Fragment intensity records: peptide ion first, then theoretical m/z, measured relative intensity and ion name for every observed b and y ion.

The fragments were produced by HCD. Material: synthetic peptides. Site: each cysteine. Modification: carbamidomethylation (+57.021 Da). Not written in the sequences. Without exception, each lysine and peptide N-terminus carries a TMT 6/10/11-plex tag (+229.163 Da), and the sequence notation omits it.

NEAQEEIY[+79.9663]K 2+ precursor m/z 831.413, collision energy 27
344.213, int 57 "b1"
376.276, int 51 "y1"
473.256, int 100 "b2"
544.293, int 59 "b3"
619.305, int 45 "y2"
672.351, int 50 "b4"
732.389, int 42 "y3"
801.394, int 55 "b5"
861.432, int 20 "y4"
930.437, int 32 "b6"
990.475, int 16 "y5"
1043.521, int 16 "b7"
1118.533, int 4 "y6"
1189.570, int 27 "y7"
1286.550, int 5 "b8"
1318.613, int 6 "y8"

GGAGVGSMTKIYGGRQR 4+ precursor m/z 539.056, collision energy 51
175.119, int 23 "y1"
287.192, int 7 "b1"
303.178, int 8 "y2"
344.213, int 27 "b2"
368.696, int 1 "y6^2"
415.250, int 46 "b3"
425.238, int 3 "y7^2"
472.272, int 100 "b4"
571.340, int 12 "b5"
573.322, int 4 "y5"
628.362, int 16 "b6"
715.394, int 9 "b7"
736.385, int 3 "y6"
791.938, int 1 "y12^2"
846.434, int 2 "b8"
849.469, int 2 "y7"

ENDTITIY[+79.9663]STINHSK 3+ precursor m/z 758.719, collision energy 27
300.687, int 37 "y3^2"
357.708, int 76 "y4^2"
359.213, int 13 "b1"
376.276, int 49 "y1"
414.250, int 25 "y5^2"
463.308, int 91 "y2"
464.774, int 18 "y6^2"
508.290, int 25 "y7^2"
588.283, int 41 "b3"
600.367, int 63 "y3"
629.805, int 12 "y8^2"
686.347, int 8 "y9^2"
689.330, int 20 "b4"
714.410, int 100 "y4"
736.871, int 67 "y10^2"
802.414, int 53 "b5"
827.494, int 23 "y5"
843.937, int 33 "y12^2"
903.462, int 29 "b6"
906.424, int 18 "b13^2"
928.541, int 10 "y6"
949.940, int 13 "b14^2"
1015.573, int 10 "y7"
1016.546, int 24 "b7"
1259.576, int 11 "b8"

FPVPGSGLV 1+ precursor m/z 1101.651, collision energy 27
377.239, int 35 "b1"
474.291, int 9 "b2"
529.298, int 75 "y6"
573.360, int 100 "b3"
628.366, int 1 "y7"
725.419, int 40 "y8"
727.434, int 5 "b5"
814.466, int 8 "b6"
871.488, int 5 "b7"
984.572, int 16 "b8"

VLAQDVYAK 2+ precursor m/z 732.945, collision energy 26
329.239, int 69 "b1"
376.276, int 38 "y1"
442.323, int 48 "b2"
447.313, int 15 "y2"
513.360, int 41 "b3"
610.376, int 41 "y3"
709.445, int 100 "y4"
756.445, int 81 "b5"
824.472, int 19 "y5"
855.514, int 23 "b6"
952.530, int 47 "y6"
1018.577, int 19 "b7"
1023.567, int 44 "y7"
1089.614, int 23 "b8"
1136.651, int 56 "y8"

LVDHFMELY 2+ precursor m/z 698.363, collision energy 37
182.081, int 4 "y1"
295.165, int 4 "y2"
343.254, int 5 "b1"
347.708, int 100 "b4^2"
421.242, int 60 "b5^2"
442.323, int 5 "b2"
486.762, int 14 "b6^2"
551.284, int 27 "b7^2"
557.350, int 71 "b3"
607.826, int 1 "b8^2"
694.409, int 56 "b4"
841.477, int 7 "b5"
972.517, int 2 "b6"
1101.560, int 2 "b7"